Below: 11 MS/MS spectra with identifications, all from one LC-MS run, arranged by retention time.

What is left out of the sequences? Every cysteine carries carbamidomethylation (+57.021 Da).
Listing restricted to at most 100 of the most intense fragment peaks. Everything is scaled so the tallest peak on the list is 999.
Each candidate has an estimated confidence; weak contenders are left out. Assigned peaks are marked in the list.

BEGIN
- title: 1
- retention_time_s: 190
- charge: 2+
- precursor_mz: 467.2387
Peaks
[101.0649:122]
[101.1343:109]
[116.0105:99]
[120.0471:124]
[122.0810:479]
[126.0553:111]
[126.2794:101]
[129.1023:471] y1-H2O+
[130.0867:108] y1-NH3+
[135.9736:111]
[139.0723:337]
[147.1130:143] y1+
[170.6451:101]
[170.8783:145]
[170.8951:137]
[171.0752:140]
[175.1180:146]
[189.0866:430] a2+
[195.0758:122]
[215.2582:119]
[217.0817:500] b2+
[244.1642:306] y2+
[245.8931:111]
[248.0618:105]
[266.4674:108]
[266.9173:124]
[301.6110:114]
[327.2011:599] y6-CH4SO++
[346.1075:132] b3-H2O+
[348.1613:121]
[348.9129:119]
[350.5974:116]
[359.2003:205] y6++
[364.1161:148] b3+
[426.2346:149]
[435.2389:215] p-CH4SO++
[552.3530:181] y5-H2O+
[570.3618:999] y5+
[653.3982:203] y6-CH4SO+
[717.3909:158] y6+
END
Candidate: SEM(ox)PTKPK 0.95

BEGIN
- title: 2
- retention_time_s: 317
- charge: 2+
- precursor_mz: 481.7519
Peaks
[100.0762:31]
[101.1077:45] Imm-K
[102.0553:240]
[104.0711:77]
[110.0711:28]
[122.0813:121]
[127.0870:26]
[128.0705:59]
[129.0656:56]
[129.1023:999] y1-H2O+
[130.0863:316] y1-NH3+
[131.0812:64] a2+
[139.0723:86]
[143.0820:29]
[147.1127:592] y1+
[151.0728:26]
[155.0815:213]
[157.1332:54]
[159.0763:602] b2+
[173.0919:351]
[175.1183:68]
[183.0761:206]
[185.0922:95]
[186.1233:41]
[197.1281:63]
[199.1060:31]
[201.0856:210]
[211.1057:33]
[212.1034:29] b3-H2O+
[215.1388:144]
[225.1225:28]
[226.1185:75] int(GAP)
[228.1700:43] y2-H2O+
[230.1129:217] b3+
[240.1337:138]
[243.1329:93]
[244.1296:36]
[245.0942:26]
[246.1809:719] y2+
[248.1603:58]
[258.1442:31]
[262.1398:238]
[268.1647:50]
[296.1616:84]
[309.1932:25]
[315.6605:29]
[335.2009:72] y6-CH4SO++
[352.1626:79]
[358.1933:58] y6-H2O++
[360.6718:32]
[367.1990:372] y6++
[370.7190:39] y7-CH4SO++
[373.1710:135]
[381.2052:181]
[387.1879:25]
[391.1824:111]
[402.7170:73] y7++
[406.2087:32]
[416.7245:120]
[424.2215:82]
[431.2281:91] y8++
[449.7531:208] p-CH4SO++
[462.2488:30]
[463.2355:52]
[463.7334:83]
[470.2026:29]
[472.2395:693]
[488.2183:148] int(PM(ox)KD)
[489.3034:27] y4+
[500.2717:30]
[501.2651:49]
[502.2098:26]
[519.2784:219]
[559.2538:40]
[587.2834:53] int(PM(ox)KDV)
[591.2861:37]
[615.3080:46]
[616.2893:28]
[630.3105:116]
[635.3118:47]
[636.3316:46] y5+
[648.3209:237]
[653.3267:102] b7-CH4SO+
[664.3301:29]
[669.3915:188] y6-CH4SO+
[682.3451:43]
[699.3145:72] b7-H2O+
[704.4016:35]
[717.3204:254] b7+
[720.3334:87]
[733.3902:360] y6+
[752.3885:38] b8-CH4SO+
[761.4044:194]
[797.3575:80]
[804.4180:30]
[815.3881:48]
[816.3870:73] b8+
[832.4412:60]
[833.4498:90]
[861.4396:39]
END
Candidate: TGAPM(ox)KDVK 0.99

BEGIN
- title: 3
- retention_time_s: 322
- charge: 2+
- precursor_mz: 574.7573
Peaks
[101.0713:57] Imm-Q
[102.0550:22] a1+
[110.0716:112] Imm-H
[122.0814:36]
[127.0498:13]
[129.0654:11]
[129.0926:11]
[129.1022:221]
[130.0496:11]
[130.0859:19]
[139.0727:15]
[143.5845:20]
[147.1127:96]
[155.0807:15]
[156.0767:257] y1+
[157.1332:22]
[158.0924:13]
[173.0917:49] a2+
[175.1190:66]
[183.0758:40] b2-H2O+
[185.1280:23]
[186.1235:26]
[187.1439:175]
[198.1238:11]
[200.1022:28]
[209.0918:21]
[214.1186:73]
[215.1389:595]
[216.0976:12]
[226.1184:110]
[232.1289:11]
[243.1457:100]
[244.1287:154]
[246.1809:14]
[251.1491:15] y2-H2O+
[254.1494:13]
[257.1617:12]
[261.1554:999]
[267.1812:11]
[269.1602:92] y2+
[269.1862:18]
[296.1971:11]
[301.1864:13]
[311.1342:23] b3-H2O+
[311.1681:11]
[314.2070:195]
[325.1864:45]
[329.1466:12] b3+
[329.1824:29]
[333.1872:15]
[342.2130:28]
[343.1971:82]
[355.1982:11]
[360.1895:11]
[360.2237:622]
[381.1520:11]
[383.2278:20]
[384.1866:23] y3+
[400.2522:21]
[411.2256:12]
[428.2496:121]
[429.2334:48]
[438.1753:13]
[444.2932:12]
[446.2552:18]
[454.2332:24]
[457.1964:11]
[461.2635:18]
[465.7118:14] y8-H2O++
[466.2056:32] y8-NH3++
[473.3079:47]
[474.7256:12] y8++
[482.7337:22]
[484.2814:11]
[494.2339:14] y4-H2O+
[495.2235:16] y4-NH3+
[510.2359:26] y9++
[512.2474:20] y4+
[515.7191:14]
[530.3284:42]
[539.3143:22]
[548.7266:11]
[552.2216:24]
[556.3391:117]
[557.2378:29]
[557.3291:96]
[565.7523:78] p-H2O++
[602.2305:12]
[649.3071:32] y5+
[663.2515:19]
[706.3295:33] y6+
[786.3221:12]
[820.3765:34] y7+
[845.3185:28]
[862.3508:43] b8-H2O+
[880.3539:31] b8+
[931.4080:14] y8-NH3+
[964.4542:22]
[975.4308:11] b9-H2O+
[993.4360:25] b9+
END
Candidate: EAQNGHQDLH 0.99

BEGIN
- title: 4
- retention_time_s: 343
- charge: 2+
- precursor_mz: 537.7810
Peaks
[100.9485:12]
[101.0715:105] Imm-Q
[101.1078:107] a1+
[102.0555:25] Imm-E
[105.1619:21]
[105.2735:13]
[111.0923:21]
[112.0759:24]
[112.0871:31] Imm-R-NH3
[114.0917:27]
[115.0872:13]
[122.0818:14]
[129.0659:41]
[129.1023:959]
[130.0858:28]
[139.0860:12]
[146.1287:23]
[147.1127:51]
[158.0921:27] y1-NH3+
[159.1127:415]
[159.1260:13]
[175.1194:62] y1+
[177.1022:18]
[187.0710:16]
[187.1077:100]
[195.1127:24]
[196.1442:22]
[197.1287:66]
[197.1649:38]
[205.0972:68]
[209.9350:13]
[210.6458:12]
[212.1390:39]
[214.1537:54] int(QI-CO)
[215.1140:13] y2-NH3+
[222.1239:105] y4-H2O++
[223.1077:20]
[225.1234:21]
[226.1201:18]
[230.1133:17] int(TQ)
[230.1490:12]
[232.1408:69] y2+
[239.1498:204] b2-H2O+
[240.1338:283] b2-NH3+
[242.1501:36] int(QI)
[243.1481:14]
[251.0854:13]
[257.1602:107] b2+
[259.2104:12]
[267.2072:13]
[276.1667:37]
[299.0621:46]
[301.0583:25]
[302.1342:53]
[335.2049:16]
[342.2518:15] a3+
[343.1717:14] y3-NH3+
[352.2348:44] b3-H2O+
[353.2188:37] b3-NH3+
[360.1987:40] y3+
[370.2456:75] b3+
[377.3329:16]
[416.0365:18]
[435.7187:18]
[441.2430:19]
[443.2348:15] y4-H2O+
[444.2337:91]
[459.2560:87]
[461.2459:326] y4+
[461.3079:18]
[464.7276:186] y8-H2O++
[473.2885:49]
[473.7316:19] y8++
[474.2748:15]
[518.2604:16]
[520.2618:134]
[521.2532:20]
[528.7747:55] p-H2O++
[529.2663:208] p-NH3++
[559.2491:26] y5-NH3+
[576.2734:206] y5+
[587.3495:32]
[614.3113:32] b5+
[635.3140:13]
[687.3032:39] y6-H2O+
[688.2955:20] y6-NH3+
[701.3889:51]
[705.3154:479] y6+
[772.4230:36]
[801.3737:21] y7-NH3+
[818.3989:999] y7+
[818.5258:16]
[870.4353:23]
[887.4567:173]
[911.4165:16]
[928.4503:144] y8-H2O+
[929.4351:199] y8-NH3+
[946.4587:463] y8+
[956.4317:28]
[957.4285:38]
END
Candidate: KQIEDTQGR 0.99

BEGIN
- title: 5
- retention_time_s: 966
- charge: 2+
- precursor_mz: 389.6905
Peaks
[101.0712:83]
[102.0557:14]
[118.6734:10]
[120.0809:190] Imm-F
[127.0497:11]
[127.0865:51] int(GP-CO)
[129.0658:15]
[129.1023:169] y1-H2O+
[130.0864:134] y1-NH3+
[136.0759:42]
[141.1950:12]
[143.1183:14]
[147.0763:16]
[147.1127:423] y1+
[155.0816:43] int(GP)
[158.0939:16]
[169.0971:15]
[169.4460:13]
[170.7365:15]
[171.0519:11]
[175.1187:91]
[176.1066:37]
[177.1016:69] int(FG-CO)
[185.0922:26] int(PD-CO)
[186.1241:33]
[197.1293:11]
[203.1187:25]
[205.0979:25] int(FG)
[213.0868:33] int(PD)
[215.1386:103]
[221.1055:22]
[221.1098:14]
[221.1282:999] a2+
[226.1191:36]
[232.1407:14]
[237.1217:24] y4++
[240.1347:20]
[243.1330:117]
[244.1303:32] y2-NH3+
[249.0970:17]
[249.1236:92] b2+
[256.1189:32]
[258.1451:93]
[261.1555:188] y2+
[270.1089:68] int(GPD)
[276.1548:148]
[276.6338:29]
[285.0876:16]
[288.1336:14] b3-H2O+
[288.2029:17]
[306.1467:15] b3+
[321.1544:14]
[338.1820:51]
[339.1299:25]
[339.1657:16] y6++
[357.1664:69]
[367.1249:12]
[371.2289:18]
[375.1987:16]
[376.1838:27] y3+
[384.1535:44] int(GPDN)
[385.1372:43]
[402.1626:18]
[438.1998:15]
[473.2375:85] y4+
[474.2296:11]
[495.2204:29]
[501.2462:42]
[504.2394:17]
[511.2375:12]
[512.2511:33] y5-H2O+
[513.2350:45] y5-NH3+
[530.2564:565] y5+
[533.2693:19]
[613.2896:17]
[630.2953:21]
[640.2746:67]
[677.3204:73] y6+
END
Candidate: TFGPDNK 0.99

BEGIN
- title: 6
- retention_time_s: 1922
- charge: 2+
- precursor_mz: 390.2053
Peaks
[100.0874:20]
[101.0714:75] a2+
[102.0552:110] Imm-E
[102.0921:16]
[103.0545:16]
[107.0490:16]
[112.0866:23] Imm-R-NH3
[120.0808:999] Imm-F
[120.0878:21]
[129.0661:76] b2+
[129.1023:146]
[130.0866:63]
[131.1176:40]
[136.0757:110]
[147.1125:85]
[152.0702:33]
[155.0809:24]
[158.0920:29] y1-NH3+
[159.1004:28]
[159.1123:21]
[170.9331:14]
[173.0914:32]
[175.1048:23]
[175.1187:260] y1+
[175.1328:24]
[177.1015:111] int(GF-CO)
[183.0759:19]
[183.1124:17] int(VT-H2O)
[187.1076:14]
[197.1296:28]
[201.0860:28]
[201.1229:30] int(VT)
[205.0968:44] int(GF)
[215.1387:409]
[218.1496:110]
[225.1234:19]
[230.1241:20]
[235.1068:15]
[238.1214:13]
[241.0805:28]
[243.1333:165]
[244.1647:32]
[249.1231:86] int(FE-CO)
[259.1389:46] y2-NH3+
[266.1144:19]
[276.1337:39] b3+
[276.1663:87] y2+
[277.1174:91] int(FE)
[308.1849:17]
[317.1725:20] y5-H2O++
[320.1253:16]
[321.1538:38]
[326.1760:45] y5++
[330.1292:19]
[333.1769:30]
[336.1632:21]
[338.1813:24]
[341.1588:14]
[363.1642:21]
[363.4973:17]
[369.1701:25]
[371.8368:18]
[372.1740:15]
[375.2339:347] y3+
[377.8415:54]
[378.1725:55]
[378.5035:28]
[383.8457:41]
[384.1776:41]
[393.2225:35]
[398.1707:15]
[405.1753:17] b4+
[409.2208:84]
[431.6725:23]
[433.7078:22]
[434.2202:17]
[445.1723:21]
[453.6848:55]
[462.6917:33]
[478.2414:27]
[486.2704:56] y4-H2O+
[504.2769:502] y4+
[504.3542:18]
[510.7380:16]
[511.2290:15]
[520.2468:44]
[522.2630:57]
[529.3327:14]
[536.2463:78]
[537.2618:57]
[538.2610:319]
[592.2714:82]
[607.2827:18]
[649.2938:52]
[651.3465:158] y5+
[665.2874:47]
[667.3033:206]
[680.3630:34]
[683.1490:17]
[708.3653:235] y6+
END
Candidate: AGFEVTR 0.99

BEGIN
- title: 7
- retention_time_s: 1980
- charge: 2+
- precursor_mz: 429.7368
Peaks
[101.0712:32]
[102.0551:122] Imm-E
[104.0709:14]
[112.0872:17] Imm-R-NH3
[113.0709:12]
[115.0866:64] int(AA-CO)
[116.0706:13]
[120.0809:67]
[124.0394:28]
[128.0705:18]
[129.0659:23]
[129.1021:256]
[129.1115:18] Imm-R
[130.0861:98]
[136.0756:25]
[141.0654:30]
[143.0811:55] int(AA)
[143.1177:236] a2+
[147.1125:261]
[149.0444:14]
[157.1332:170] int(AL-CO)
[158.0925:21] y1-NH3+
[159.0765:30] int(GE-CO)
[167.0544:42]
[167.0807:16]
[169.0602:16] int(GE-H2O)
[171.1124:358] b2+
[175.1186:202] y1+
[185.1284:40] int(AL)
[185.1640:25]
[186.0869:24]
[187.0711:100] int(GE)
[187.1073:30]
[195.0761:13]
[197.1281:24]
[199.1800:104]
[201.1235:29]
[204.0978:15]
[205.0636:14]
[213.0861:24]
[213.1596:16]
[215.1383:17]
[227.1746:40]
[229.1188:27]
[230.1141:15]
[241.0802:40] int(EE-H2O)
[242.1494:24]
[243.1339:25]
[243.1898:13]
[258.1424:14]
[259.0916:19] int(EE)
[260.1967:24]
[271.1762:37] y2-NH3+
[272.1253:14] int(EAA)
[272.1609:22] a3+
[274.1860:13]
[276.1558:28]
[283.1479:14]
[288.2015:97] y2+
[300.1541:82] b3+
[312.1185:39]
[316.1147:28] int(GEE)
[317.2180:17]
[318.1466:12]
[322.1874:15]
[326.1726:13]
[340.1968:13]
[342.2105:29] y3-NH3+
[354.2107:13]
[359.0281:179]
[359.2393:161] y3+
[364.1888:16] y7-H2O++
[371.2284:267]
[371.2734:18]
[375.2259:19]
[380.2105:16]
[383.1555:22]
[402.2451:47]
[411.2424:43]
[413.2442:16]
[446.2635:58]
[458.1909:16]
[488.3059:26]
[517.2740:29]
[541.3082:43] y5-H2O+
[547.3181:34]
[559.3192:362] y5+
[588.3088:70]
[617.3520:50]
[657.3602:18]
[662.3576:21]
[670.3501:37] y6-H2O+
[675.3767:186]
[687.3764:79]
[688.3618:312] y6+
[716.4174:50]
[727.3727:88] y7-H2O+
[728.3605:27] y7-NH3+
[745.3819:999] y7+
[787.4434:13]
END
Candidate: LGEEAALR 0.99

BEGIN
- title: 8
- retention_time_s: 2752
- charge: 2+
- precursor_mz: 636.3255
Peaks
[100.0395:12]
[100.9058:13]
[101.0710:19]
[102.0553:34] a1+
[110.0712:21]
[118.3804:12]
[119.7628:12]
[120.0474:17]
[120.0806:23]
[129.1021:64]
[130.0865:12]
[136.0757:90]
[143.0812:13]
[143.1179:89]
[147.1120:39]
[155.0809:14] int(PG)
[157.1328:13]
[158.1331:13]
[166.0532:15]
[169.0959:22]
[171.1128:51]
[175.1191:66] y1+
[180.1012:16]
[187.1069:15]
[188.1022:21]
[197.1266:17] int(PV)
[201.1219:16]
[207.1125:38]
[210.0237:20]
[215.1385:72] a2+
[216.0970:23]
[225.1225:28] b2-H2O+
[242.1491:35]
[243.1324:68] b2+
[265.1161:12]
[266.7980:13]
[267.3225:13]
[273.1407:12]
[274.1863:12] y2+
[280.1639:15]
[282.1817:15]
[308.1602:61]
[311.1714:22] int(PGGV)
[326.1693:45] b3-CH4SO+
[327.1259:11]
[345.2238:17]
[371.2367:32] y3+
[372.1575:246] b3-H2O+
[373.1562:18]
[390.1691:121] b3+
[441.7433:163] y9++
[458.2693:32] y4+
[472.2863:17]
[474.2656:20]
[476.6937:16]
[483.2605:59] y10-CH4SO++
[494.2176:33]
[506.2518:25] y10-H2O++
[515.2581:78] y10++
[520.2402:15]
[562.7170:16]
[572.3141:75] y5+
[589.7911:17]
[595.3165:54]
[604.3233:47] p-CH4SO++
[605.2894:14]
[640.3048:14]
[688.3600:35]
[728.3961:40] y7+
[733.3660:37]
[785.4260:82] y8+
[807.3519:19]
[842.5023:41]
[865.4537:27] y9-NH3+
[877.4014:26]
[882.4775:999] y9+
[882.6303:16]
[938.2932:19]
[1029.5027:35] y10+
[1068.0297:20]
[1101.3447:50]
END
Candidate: ELM(ox)PGGVNSPVR 0.99

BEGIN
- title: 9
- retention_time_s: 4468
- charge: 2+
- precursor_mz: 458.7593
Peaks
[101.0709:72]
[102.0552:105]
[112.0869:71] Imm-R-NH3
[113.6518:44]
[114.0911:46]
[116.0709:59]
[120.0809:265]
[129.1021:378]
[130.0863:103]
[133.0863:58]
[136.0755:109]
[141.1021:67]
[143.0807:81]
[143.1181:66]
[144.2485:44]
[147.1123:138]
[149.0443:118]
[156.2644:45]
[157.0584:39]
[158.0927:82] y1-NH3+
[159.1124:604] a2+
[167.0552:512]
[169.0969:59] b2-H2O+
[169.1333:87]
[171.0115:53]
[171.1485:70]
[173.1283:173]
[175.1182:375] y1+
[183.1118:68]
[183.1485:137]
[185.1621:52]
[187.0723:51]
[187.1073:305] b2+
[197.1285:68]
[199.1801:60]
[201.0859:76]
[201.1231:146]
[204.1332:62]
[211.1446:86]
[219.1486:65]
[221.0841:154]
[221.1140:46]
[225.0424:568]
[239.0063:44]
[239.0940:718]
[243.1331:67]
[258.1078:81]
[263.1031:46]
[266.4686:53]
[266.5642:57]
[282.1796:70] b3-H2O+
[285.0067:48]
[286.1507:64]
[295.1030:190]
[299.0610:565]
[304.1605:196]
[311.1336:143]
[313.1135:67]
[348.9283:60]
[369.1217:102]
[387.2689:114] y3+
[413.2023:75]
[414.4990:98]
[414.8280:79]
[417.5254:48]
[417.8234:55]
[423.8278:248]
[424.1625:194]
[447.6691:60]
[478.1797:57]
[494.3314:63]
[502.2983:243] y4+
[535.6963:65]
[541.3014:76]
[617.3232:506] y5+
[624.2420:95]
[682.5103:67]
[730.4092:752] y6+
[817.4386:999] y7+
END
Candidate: VSLDDLVR 0.99

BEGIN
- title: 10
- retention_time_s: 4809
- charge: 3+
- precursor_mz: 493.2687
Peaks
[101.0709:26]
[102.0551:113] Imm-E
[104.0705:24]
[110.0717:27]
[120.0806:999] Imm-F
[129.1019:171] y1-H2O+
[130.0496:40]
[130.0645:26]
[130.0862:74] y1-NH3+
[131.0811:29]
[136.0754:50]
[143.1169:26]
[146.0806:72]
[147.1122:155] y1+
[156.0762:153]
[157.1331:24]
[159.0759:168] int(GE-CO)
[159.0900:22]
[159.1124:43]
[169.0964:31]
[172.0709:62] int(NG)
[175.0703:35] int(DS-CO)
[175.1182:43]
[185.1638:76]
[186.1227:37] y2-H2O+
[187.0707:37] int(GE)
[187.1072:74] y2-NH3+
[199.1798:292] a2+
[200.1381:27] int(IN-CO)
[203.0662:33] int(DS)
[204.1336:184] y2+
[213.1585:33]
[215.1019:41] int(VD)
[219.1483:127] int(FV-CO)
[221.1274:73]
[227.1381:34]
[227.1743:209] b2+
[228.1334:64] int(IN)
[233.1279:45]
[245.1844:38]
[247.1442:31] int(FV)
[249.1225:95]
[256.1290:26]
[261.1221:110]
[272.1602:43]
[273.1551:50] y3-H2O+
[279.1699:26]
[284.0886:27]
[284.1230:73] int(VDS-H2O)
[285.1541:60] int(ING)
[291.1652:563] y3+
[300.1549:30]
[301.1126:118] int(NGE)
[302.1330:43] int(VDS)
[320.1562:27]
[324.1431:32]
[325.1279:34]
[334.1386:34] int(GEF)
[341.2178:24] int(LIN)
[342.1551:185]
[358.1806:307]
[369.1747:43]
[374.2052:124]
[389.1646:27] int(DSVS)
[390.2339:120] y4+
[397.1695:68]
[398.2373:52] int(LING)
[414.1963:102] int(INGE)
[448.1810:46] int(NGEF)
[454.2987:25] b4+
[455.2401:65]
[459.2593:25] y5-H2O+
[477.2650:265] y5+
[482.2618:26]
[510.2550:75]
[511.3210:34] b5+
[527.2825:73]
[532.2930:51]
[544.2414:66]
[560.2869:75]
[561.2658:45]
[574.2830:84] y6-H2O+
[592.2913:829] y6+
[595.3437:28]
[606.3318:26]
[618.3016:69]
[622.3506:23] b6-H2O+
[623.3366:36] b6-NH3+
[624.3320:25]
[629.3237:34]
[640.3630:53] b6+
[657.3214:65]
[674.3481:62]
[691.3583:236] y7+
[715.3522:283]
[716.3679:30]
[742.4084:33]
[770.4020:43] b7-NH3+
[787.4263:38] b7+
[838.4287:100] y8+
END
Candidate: LLINGEFVDSVSGK 0.99

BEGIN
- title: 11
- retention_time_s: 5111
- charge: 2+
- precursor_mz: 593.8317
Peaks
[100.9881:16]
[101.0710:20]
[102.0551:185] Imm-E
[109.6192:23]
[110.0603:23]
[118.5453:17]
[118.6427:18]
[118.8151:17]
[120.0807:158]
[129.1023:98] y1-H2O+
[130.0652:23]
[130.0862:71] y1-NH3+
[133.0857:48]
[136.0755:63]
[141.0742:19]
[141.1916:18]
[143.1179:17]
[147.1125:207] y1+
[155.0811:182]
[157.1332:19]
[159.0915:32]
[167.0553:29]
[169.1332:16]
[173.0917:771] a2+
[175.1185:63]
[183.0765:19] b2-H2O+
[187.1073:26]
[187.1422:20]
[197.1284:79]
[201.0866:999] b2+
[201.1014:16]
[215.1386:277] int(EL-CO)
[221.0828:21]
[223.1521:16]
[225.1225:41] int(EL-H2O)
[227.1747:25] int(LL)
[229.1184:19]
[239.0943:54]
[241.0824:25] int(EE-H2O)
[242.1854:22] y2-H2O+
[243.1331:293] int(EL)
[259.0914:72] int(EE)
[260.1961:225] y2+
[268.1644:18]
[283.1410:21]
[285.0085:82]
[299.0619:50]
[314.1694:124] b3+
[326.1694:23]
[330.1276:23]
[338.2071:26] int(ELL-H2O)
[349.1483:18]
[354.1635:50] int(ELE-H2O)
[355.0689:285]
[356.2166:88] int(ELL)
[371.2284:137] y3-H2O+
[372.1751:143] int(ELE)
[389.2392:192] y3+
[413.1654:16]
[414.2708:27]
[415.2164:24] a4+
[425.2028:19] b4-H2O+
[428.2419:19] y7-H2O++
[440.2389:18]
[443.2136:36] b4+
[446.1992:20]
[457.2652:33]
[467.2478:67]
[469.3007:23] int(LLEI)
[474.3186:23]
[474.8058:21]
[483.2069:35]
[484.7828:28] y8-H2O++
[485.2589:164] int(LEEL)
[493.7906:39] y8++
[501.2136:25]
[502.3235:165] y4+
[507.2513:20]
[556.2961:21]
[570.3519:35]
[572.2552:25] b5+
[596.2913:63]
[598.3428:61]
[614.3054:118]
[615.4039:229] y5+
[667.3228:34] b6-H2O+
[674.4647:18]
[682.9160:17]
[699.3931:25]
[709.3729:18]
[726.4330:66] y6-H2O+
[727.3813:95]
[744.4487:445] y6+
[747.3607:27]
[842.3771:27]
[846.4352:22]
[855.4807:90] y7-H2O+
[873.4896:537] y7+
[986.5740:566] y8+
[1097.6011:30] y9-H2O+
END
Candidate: AELEELLEIK 0.99

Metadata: Sample species: Marchantia polymorpha. Recorded for this sample: run type: fraction series; material: thallus with rhizoids; pooled conditions: Tak-1, Tak-2, Mpfer-1, Mpmri-1; extract: strong cation exchange fractionation; fraction: SCX fraction 6. Digestion enzyme: trypsin. Note that the data were acquired on Q Exactive Plus with HCD fragmentation.